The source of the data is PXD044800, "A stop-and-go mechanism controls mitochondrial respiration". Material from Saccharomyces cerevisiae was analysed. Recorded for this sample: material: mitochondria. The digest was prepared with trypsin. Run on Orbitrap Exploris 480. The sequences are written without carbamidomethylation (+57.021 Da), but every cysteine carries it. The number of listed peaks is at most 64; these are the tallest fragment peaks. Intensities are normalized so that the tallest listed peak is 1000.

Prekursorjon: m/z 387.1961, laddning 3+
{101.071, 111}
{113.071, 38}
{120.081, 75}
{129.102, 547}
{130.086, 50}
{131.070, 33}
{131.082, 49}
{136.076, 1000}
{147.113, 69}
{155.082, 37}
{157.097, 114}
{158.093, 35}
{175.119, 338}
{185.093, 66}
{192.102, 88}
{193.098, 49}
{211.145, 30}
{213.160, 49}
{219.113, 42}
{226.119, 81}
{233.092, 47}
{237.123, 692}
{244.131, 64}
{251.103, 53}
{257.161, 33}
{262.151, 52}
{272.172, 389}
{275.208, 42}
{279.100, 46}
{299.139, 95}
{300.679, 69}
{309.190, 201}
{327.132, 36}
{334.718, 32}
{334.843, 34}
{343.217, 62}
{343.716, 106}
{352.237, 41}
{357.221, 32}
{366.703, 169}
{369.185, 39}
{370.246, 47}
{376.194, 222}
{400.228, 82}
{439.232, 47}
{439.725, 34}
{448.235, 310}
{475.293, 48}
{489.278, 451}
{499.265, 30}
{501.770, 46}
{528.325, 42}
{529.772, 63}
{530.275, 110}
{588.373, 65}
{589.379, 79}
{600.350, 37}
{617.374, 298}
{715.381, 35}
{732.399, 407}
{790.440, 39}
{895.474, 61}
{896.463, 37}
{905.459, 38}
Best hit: TYYDKLNSR
Match confidence: 99%
Formula: C51H78N14O17
Monoisotopic mass: 1158.5669 Da
Error: -0.4 ppm
Intensity explained: 60%
Bonds covered: 8 of 8
Protein match: Acyl-coenzyme A oxidase (POX1, P13711)
Position in protein: 597-605
Organism: Saccharomyces cerevisiae
Neutral mass: 1158.566 Da
Annotation: 136.08 -> Y immonium, 158.09 -> y1-NH3, 175.12 -> y1, 237.12 -> a2, 244.13 -> int DK, 251.10 -> int YD-CO, 262.15 -> y2, 279.10 -> int YD, 299.14 -> int YY-CO, 300.68 -> y5-NH3 2+, 309.19 -> y5 2+, 327.13 -> int YY, 366.70 -> y6 2+, 376.19 -> y3, 439.23 -> y7-H2O 2+, 439.73 -> y7-NH3 2+, 448.24 -> y7 2+, 489.28 -> y4, 529.77 -> y8 2+, 600.35 -> y5-NH3, 617.37 -> y5, 732.40 -> y6